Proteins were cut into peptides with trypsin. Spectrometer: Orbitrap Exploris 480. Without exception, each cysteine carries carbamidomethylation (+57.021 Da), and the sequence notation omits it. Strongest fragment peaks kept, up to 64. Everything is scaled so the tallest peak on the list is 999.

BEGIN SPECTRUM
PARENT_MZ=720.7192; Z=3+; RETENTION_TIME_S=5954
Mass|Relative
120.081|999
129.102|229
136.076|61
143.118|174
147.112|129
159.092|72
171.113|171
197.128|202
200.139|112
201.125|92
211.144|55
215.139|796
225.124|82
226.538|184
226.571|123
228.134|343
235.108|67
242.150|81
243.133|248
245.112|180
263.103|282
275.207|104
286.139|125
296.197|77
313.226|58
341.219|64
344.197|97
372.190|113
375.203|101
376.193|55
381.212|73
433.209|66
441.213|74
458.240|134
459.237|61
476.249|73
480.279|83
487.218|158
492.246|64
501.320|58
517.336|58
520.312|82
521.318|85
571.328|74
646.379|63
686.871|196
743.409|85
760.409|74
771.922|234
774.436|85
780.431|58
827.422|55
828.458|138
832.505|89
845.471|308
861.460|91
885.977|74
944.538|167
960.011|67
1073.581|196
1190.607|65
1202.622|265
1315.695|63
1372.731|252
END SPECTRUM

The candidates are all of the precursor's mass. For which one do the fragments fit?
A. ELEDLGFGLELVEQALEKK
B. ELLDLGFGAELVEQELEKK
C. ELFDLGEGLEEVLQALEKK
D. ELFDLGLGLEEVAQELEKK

Choice D (ELFDLGLGLEEVAQELEKK).

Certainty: 0.99
Peak annotations: 120.081: imm. F, 129.102: y_1-H2O, 143.118: int. LG-CO, 147.112: y_1, 171.113: int. LG, 215.139: a_2, 225.124: b_2-H2O, 228.134: int. GLG, 235.108: int. FD-CO, 243.133: b_2, 263.103: int. FD, 275.207: y_2, 286.139: int. DLG, 341.219: int. LGLG, 372.190: b_3-H2O, 433.209: int. FDLG, 487.218: b_4-H2O, 517.336: y_4, 646.379: y_5, 686.871: y_12 2+, 743.409: y_13 2+, 771.922: y_14 2+, 774.436: y_6, 827.422: b_8-H2O, 828.458: y_15 2+, 845.471: y_7, 885.977: y_16 2+, 944.538: y_8, 1073.581: y_9, 1202.622: y_10, 1372.731: y_12